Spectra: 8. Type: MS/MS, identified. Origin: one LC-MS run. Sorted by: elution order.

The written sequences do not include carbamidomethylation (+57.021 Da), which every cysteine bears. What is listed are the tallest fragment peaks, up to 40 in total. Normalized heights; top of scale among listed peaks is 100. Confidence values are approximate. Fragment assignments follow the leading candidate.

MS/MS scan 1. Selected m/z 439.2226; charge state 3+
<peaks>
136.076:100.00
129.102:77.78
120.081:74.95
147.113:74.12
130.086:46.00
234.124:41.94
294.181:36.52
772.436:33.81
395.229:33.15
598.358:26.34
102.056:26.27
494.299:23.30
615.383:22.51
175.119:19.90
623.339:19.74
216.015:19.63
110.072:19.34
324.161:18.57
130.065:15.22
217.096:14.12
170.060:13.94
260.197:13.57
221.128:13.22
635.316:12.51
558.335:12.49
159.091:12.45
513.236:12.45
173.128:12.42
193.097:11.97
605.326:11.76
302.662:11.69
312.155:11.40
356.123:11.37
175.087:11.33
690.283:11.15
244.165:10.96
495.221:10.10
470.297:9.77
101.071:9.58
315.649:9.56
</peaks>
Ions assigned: {"101.071": "a1", "102.056": "imm(E)", "120.081": "b2-H2O++", "129.102": "y1-H2O", "130.086": "y1-NH3", "136.076": "imm(Y)", "147.113": "y1", "294.181": "y2", "395.229": "y3", "494.299": "y4", "605.326": "y5-H2O", "623.339": "y5"}
Peptide: QKADSYEVTFK
Est. probability: 0.99
PTMs: none
Formula: C59H90N14O20
Calculated monoisotopic mass: 1314.6456 Da
Share of listed intensity explained: 55%
Backbone bonds with an ion: 5 of 10
Species: Echinococcus multilocularis
Observed mass: 1314.646 Da

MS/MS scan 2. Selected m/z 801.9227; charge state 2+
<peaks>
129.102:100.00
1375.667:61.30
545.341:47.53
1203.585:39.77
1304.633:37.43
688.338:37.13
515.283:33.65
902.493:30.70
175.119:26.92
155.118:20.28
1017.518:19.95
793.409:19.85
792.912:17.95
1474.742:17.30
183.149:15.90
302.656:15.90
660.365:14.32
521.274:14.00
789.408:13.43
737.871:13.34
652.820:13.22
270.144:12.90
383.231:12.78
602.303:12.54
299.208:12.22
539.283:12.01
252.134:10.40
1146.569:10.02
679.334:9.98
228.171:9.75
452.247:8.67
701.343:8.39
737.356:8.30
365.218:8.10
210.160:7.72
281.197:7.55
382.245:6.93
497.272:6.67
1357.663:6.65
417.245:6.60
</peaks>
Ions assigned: {"175.119": "y1", "210.160": "b2-H2O", "228.171": "b2", "281.197": "b3-H2O", "299.208": "b3", "382.245": "b4-H2O", "383.231": "b4-NH3", "417.245": "y3", "545.341": "y4", "652.820": "y11++", "660.365": "y5", "679.334": "y12-H2O++", "688.338": "y12++", "701.343": "b7", "737.871": "y13++", "789.408": "y6", "792.912": "parent-H2O++", "793.409": "parent-NH3++", "902.493": "y7", "1017.518": "y8", "1146.569": "y9", "1203.585": "y10", "1304.633": "y11", "1357.663": "y12-H2O", "1375.667": "y12", "1474.742": "y13"}
Peptide: KVATGEDLEDKLER
Est. probability: 0.99
PTMs: none
Formula: C67H115N19O26
Calculated monoisotopic mass: 1601.8261 Da
Share of listed intensity explained: 65%
Backbone bonds with an ion: 12 of 13
Species: Echinococcus multilocularis
Observed mass: 1601.831 Da

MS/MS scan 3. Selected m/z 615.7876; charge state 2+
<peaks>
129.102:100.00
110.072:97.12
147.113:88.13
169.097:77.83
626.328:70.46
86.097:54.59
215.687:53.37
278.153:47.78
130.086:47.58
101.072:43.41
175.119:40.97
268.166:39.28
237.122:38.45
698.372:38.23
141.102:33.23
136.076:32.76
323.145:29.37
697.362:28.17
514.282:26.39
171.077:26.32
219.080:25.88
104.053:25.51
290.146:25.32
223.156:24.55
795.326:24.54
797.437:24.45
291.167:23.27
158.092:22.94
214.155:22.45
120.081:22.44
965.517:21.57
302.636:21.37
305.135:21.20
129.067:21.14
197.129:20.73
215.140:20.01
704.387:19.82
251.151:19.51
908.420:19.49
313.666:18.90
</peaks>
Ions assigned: {"86.097": "imm(L/I)", "104.053": "imm(M)", "110.072": "imm(H)", "129.102": "y1-H2O", "130.086": "y1-NH3", "147.113": "y1", "158.092": "a2", "278.153": "y2", "305.135": "b3-H2O", "323.145": "b3", "908.420": "y7"}
Peptide: NAHICLEDMK
Est. probability: 0.90
PTMs: only the fixed ones
Formula: C50H83N15O17S2
Calculated monoisotopic mass: 1229.5533 Da
Share of listed intensity explained: 38%
Backbone bonds with an ion: 3 of 9
Observed mass: 1229.561 Da

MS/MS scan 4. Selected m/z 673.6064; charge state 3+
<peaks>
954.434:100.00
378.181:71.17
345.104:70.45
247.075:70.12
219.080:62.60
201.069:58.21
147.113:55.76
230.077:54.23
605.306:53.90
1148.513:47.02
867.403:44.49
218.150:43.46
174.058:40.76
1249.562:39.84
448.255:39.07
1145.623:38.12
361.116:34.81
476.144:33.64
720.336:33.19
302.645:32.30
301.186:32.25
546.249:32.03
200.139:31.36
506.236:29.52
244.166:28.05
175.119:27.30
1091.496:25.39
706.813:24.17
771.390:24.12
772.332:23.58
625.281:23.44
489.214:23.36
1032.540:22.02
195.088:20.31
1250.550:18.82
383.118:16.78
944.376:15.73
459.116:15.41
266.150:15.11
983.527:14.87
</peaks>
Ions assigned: {"147.113": "y1", "195.088": "internal GH", "200.139": "y2-H2O", "218.150": "y2", "219.080": "a2", "230.077": "internal DN", "247.075": "b2", "345.104": "internal DND", "361.116": "b3", "378.181": "y3", "459.116": "b4-NH3", "476.144": "b4", "489.214": "y4-NH3", "506.236": "y4", "546.249": "y9++", "605.306": "y5", "625.281": "y11++", "706.813": "y12++", "720.336": "y6", "772.332": "y13++", "867.403": "y7", "944.376": "y16++", "954.434": "y8", "1091.496": "y9", "1148.513": "y10", "1249.562": "y11"}
Peptide: MDNDMYTGHSFDVQCAK
Est. probability: 0.99
PTMs: only the fixed ones
Formula: C83H123N23O30S3
Calculated monoisotopic mass: 2017.7968 Da
Share of listed intensity explained: 73%
Backbone bonds with an ion: 16 of 16
Species: Echinococcus multilocularis
Observed mass: 2017.797 Da

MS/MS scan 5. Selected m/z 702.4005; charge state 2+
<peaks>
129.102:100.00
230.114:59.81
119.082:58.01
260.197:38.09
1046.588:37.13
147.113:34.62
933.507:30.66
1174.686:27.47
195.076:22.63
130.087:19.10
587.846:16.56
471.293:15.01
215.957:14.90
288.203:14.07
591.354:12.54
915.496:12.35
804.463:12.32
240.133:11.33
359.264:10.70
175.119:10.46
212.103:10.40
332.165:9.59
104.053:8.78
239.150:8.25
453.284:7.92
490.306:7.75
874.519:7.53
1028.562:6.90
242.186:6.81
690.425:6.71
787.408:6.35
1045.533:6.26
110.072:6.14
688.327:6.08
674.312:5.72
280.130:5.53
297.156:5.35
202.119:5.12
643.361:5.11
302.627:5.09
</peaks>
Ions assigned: {"104.053": "imm(M)", "129.102": "y1-H2O", "130.087": "y1-NH3", "147.113": "y1", "202.119": "a2", "212.103": "b2-H2O", "230.114": "b2", "242.186": "y2-H2O", "260.197": "y2", "332.165": "internal VTM", "359.264": "y3", "453.284": "b4-H2O", "471.293": "b4", "490.306": "y4", "587.846": "y10++", "591.354": "y5", "643.361": "y11-NH3++", "690.425": "y6", "804.463": "y7", "915.496": "y8-H2O", "933.507": "y8", "1045.533": "b9", "1046.588": "y9", "1174.686": "y10"}
Peptide: TQKLENVTMVLK
Est. probability: 0.99
PTMs: none
Formula: C61H110N16O19S
Calculated monoisotopic mass: 1402.7854 Da
Share of listed intensity explained: 72%
Backbone bonds with an ion: 10 of 11
Species: Echinococcus multilocularis
Observed mass: 1402.786 Da

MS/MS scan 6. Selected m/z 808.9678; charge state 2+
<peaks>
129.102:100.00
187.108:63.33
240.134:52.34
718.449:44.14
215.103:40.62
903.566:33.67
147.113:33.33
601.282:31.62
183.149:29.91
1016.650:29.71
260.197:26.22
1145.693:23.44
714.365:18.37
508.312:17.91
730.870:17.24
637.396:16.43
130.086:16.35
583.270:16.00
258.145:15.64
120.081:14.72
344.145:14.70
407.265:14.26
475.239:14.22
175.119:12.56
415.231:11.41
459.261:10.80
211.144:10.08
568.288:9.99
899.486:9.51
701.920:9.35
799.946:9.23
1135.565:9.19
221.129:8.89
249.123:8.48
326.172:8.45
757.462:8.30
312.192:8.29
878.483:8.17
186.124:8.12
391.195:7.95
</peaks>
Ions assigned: {"120.081": "imm(F)", "129.102": "y1-H2O", "130.086": "y1-NH3", "147.113": "y1", "183.149": "internal PI-CO", "186.124": "internal GK", "187.108": "a2", "211.144": "internal PI", "215.103": "b2", "221.129": "internal TF-CO", "240.134": "internal EK-H2O", "249.123": "internal TF", "258.145": "internal EK", "260.197": "y2", "312.192": "internal PIT", "344.145": "b3", "407.265": "y3", "459.261": "internal PITF", "508.312": "y4", "583.270": "b5-H2O", "601.282": "b5", "637.396": "y11++", "701.920": "y12++", "714.365": "b6", "718.449": "y6", "899.486": "b8", "903.566": "y8", "1016.650": "y9", "1145.693": "y10"}
Peptide: DVEKELGKPITFLK
Est. probability: 0.99
PTMs: none
Formula: C75H125N17O22
Calculated monoisotopic mass: 1615.9185 Da
Share of listed intensity explained: 86%
Backbone bonds with an ion: 10 of 13
Species: Echinococcus multilocularis
Observed mass: 1615.921 Da

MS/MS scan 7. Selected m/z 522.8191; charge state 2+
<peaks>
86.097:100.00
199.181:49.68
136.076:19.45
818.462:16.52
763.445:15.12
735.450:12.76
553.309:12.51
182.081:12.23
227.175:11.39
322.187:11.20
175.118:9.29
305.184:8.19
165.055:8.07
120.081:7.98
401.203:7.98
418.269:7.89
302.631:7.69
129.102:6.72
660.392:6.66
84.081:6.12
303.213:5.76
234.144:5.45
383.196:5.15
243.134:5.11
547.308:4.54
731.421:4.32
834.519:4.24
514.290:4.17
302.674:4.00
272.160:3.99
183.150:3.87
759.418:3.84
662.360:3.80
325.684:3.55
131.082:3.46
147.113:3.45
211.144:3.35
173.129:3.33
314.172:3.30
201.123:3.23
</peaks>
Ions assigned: {"84.081": "imm(K-NH3)", "86.097": "imm(L/I)", "129.102": "y1-H2O", "147.113": "y1", "173.129": "internal LS-CO", "199.181": "a2", "201.123": "internal LS", "227.175": "b2", "234.144": "y2", "243.134": "internal LE", "272.160": "internal LSA", "305.184": "y3", "314.172": "internal ALE", "322.187": "y6-NH3++", "401.203": "internal SALE", "418.269": "y4", "547.308": "y5", "660.392": "y6", "731.421": "y7", "818.462": "y8"}
Peptide: LLSALELASK
Est. probability: 0.99
PTMs: none
Formula: C47H85N11O15
Calculated monoisotopic mass: 1043.6227 Da
Share of listed intensity explained: 64%
Backbone bonds with an ion: 8 of 9
Species: Echinococcus multilocularis
Observed mass: 1043.624 Da

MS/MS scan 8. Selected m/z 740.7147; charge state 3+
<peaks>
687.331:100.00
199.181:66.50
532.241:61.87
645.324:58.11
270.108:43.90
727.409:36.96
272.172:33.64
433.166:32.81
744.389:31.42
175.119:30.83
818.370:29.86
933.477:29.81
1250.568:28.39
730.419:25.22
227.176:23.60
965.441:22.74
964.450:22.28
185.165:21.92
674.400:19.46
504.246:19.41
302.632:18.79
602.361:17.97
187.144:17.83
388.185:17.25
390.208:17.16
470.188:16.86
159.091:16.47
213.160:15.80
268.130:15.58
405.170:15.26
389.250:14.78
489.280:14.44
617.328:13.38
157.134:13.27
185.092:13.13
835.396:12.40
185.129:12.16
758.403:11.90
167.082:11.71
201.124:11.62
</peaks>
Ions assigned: {"199.181": "a2", "201.124": "y2-NH3", "227.176": "b2", "270.108": "internal PGD", "470.188": "internal PNEE", "532.241": "internal PGDYV", "645.324": "internal PGDYVI", "687.331": "y6", "758.403": "b7", "818.370": "y7", "965.441": "y8", "1250.568": "y11"}
Peptide: LIPGDYVIVPSTFMPNEEAK
Est. probability: 0.90
PTMs: none
Formula: C102H158N22O31S
Calculated monoisotopic mass: 2219.1184 Da
Share of listed intensity explained: 46%
Backbone bonds with an ion: 6 of 19
Species: Echinococcus multilocularis
Observed mass: 2219.122 Da

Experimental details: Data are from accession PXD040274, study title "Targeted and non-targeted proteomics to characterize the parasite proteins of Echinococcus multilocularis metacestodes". Species: Echinococcus multilocularis. Sample conditions: material: metacestode vesicle tissue; method: nanoLC C18, Q Exactive, data-dependent label-free. Proteins were subjected to digestion with trypsin. Method used for fragmentation: HCD.